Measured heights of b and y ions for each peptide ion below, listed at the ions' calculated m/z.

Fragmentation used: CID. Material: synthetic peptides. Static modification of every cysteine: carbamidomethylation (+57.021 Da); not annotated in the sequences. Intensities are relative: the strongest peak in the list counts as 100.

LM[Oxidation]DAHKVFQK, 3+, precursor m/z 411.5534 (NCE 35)
-----
m=147.113 h=7 y1
m=261.127 h=16 b2
m=275.171 h=6 y2
m=292.628 h=7 b5(2+)
m=325.205 h=30 y5(2+)
m=356.676 h=17 b6(2+)
m=376.154 h=21 b3
m=393.735 h=22 y6(2+)
m=406.210 h=7 b7(2+)
m=422.240 h=17 y3
m=429.253 h=34 y7(2+)
m=447.191 h=3 b4
m=479.744 h=82 b8(2+)
m=486.767 h=99 y8(2+)
m=521.308 h=39 y4
m=543.774 h=10 b9(2+)
m=560.284 h=100 y9(2+)
m=584.250 h=9 b5
m=649.403 h=9 y5
m=712.345 h=2 b6
m=786.462 h=2 y6
m=811.413 h=2 b7
-----

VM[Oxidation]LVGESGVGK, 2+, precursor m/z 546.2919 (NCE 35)
-----
m=204.134 h=4 y2
m=247.111 h=23 b2
m=360.224 h=34 y4
m=447.256 h=9 y5
m=459.264 h=20 b4
m=496.758 h=14 y10(2+)
m=516.285 h=3 b5
m=576.299 h=5 y6
m=633.320 h=70 y7
m=645.328 h=3 b6
m=732.389 h=51 y8
m=789.381 h=1 b8
m=845.473 h=100 y9
m=888.450 h=7 b9
m=992.508 h=2 y10
-----

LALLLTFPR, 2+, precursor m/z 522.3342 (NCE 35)
-----
m=175.119 h=9 y1
m=185.128 h=11 b2
m=272.172 h=28 y2
m=298.213 h=38 b3
m=317.190 h=2 y5(2+)
m=373.732 h=6 y6(2+)
m=411.297 h=78 b4
m=419.240 h=71 y3
m=430.274 h=41 y7(2+)
m=465.792 h=10 y8(2+)
m=625.428 h=32 b6
m=633.372 h=100 y5
m=746.456 h=42 y6
m=772.497 h=13 b7
m=859.540 h=27 y7
m=869.549 h=3 b8
m=930.577 h=4 y8
-----

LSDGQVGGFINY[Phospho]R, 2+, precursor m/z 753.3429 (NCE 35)
-----
m=316.150 h=3 b3
m=373.172 h=3 b4
m=418.149 h=5 y2
m=425.186 h=2 y6(2+)
m=453.697 h=2 y7(2+)
m=501.230 h=6 b5
m=503.231 h=2 y8(2+)
m=532.192 h=22 y3
m=567.261 h=2 y9(2+)
m=595.771 h=6 y10(2+)
m=600.299 h=18 b6
m=645.276 h=21 y4
m=653.285 h=16 y11(2+)
m=657.320 h=7 b7
m=696.801 h=17 y12(2+)
m=714.342 h=19 b8
m=792.344 h=16 y5
m=849.365 h=22 y6
m=861.410 h=7 b9
m=906.387 h=100 y7
m=974.494 h=7 b10
m=1005.455 h=39 y8
m=1088.537 h=6 b11
m=1133.514 h=2 y9
m=1190.535 h=5 y10
m=1305.562 h=2 y11
m=1331.567 h=3 b12
-----

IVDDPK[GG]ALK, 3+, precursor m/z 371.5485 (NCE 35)
-----
m=147.113 h=7 y1
m=213.160 h=14 b2
m=260.197 h=5 y2
m=287.190 h=1 y4(2+)
m=328.187 h=5 b3
m=331.234 h=10 y3
m=335.716 h=100 y5(2+)
m=391.706 h=2 b6(2+)
m=393.229 h=5 y6(2+)
m=427.224 h=3 b7(2+)
m=443.214 h=36 b4
m=450.743 h=38 y7(2+)
m=483.766 h=5 b8(2+)
m=500.277 h=42 y8(2+)
m=670.425 h=2 y5
-----

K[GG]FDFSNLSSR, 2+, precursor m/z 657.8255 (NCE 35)
-----
m=262.151 h=5 y2
m=332.175 h=2 y6(2+)
m=349.183 h=22 y3
m=390.214 h=25 b2
m=462.267 h=11 y4
m=463.222 h=2 y8(2+)
m=483.738 h=2 b7(2+)
m=505.241 h=23 b3
m=527.254 h=2 b8(2+)
m=536.757 h=1 y9(2+)
m=576.310 h=15 y5
m=663.342 h=20 y6
m=739.341 h=6 b5
m=810.410 h=45 y7
m=853.384 h=4 b6
m=925.437 h=100 y8
m=966.468 h=15 b7
m=1053.500 h=5 b8
m=1072.506 h=13 y9
m=1140.532 h=1 b9
-----

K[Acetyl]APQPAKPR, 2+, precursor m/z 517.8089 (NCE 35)
-----
m=175.119 h=1 y1
m=242.150 h=17 b2
m=272.172 h=15 y2
m=284.682 h=1 y5(2+)
m=339.203 h=1 b3
m=397.238 h=100 y7(2+)
m=400.267 h=4 y3
m=432.756 h=4 y8(2+)
m=467.261 h=11 b4
m=471.304 h=2 y4
m=564.314 h=1 b5
m=568.357 h=57 y5
m=635.351 h=5 b6
m=696.415 h=2 y6
m=763.446 h=6 b7
m=793.468 h=67 y7
-----

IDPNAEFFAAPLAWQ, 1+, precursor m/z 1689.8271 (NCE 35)
-----
m=511.251 h=1 b5
m=614.330 h=24 y5
m=685.367 h=20 y6
m=756.404 h=6 y7
m=903.472 h=7 y8
m=934.430 h=5 b8
m=1005.468 h=14 b9
m=1050.541 h=8 y9
m=1076.505 h=99 b10
m=1173.557 h=4 b11
m=1179.583 h=3 y10
m=1250.620 h=2 y11
m=1286.642 h=16 b12
m=1357.679 h=58 b13
m=1461.716 h=31 y13
m=1543.758 h=100 b14
-----

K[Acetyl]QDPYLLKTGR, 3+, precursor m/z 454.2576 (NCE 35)
-----
m=231.145 h=1 y4(2+)
m=232.140 h=1 y2
m=287.687 h=3 y5(2+)
m=299.171 h=13 b2
m=333.188 h=13 y3
m=344.229 h=3 y6(2+)
m=414.198 h=24 b3
m=425.761 h=4 y7(2+)
m=461.283 h=12 y4
m=474.287 h=100 y8(2+)
m=511.251 h=1 b4
m=531.801 h=71 y9(2+)
m=574.367 h=12 y5
m=595.830 h=6 y10(2+)
m=674.314 h=7 b5
m=687.451 h=5 y6
m=787.398 h=6 b6
m=900.483 h=3 b7
-----

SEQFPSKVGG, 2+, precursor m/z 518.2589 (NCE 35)
-----
m=217.082 h=10 b2
m=232.129 h=3 y3
m=272.658 h=4 y6(2+)
m=345.140 h=18 b3
m=346.192 h=3 y7(2+)
m=360.224 h=3 y4
m=410.222 h=40 y8(2+)
m=447.256 h=12 y5
m=452.232 h=10 b8(2+)
m=474.743 h=4 y9(2+)
m=480.743 h=16 b9(2+)
m=492.209 h=56 b4
m=544.309 h=100 y6
m=589.262 h=2 b5
m=676.294 h=2 b6
m=691.377 h=29 y7
m=804.389 h=7 b7
m=819.436 h=6 y8
m=903.457 h=18 b8
-----

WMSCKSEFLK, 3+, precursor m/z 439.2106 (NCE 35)
-----
m=130.602 h=2 y2(2+)
m=147.113 h=4 y1
m=260.197 h=2 y2
m=312.174 h=5 y5(2+)
m=318.127 h=6 b2
m=347.146 h=1 b5(2+)
m=376.221 h=2 y6(2+)
m=390.662 h=2 b6(2+)
m=405.159 h=2 b3
m=407.265 h=11 y3
m=455.183 h=1 b7(2+)
m=456.236 h=9 y7(2+)
m=499.752 h=100 y8(2+)
m=528.718 h=3 b8(2+)
m=536.308 h=6 y4
m=565.190 h=63 b4
m=585.260 h=9 b9(2+)
m=623.340 h=10 y5
m=751.435 h=1 y6
-----

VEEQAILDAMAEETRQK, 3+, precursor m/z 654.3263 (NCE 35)
-----
m=229.118 h=5 b2
m=358.161 h=2 b3
m=486.219 h=1 b4
m=532.320 h=1 y4
m=557.257 h=2 b5
m=589.777 h=3 y10(2+)
m=646.319 h=11 y11(2+)
m=670.341 h=1 b6
m=702.861 h=15 y12(2+)
m=738.380 h=12 y13(2+)
m=802.409 h=20 y14(2+)
m=843.904 h=2 b15(2+)
m=866.930 h=100 y15(2+)
m=931.452 h=15 y16(2+)
-----

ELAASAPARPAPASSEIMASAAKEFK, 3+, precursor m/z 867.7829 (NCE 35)
-----
m=243.134 h=1 b2
m=294.181 h=10 y2
m=314.171 h=5 b3
m=385.208 h=4 b4
m=390.716 h=2 y7(2+)
m=423.224 h=4 y3
m=426.235 h=2 y8(2+)
m=434.238 h=2 b9(2+)
m=472.240 h=8 b5
m=482.764 h=2 b10(2+)
m=491.755 h=3 y9(2+)
m=518.283 h=1 b11(2+)
m=543.277 h=7 b6
m=548.297 h=4 y10(2+)
m=551.319 h=5 y4
m=566.809 h=2 b12(2+)
m=602.328 h=2 b13(2+)
m=612.818 h=3 y11(2+)
m=622.356 h=12 y5
m=640.330 h=2 b7
m=645.844 h=3 b14(2+)
m=656.334 h=55 y12(2+)
m=689.360 h=3 b15(2+)
m=693.393 h=13 y6
m=699.850 h=5 y13(2+)
m=711.367 h=4 b8
m=735.369 h=4 y14(2+)
m=753.881 h=13 b16(2+)
m=780.425 h=30 y7
m=783.895 h=11 y15(2+)
m=810.423 h=19 b17(2+)
m=819.414 h=8 y16(2+)
m=851.462 h=37 y8
m=875.943 h=4 b18(2+)
m=911.462 h=8 b19(2+)
m=945.991 h=6 y18(2+)
m=954.978 h=5 b20(2+)
m=964.521 h=14 b10
m=981.509 h=13 y19(2+)
m=982.503 h=40 y9
m=990.496 h=3 b21(2+)
m=1026.015 h=6 b22(2+)
m=1030.036 h=100 y20(2+)
m=1035.558 h=12 b11
m=1065.554 h=45 y21(2+)
m=1090.062 h=3 b23(2+)
m=1095.587 h=13 y10
m=1109.070 h=37 y22(2+)
m=1132.611 h=4 b12
m=1144.589 h=41 y23(2+)
m=1154.584 h=59 b24(2+)
m=1180.107 h=23 y24(2+)
m=1203.648 h=4 b13
m=1224.629 h=3 y11
m=1228.118 h=10 b25(2+)
m=1236.649 h=10 y25(2+)
m=1290.680 h=3 b14
m=1311.661 h=4 y12
m=1377.712 h=2 b15
m=1398.693 h=1 y13
m=1506.755 h=5 b16
m=1566.783 h=2 y15
m=1619.839 h=3 b17
m=1750.879 h=1 b18
-----

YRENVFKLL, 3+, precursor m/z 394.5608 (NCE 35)
-----
m=132.102 h=3 y1
m=245.186 h=1 y2
m=260.678 h=16 y4(2+)
m=282.132 h=7 b4(2+)
m=310.213 h=9 y5(2+)
m=320.172 h=3 b2
m=331.666 h=39 b5(2+)
m=373.281 h=18 y3
m=431.755 h=1 y7(2+)
m=449.214 h=2 b3
m=509.806 h=2 y8(2+)
m=520.349 h=100 y4
m=525.790 h=10 b8(2+)
m=563.257 h=24 b4
m=619.418 h=3 y5
m=662.326 h=6 b5
-----